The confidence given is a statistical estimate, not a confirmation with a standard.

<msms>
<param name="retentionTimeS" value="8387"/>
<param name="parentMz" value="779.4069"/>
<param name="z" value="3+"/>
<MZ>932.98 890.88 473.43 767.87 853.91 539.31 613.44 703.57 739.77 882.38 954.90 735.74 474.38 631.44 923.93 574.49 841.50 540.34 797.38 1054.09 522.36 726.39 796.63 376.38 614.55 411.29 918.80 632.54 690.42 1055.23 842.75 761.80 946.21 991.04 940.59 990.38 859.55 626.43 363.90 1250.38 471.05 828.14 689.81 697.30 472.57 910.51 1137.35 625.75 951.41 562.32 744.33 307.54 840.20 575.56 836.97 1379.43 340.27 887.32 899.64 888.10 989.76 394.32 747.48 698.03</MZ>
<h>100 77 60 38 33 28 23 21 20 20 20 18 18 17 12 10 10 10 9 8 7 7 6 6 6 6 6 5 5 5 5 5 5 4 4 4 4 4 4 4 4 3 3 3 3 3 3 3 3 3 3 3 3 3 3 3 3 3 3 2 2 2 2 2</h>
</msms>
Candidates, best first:
* NPQAQPGEEWLQVDLGTPK(+229.16) (confidence 99%)
Modifications: a TMT 6/10/11-plex tag on K19; Formula: C101[13C]4H163N26[15N]O33; Monoisotopic mass: 2335.2011 Da; Mass error: -1.0 ppm; Backbone bonds with an ion: 9 of 18; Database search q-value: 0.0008; From protein: Neuropilin-2 (Nrp2, O35375); Protein positions: 478-496; Organism: Mus musculus; Order taken from the database: N1-Q3, P6-E9, W10-V13, D14-L15
Interpreted peaks: y1 +K(+229.16) = 376.38, y2 +P = 473.43, y3 +T = 574.49, y4 +G = 631.44, y6 +DL = 859.55, y14++ = 899.64, b3 +NPQ = 340.27, b4 +A = 411.29, b5 +Q = 539.31, b9 = 951.41, b13++ = 739.77, b15++ +DL = 853.91, b16++ +G = 882.38, y4-H2O = 613.44, y6-H2O = 841.50, y7-H2O = 940.59, b4-NH3 = 394.32, b5-NH3 = 522.36, b17-H2O++ or b17-NH3++ = 923.93, y15-H2O++ or y15-NH3++ = 954.90, y2 isotope = 474.38, b5 isotope = 540.34, y3 isotope = 575.56, y4 isotope = 632.54

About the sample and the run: The sample was obtained from Mus musculus. Conditions of this sample: strain: C2C12; material: myoblast cells; treatment: APEX-galectin-1 proximity labeling; extract: streptavidin enrichment of biotinylated proteins. Protease used: trypsin. The spectra come from Orbitrap Fusion, and fragmentation was by CID. Fragment m/z values are accurate only to about 0.5.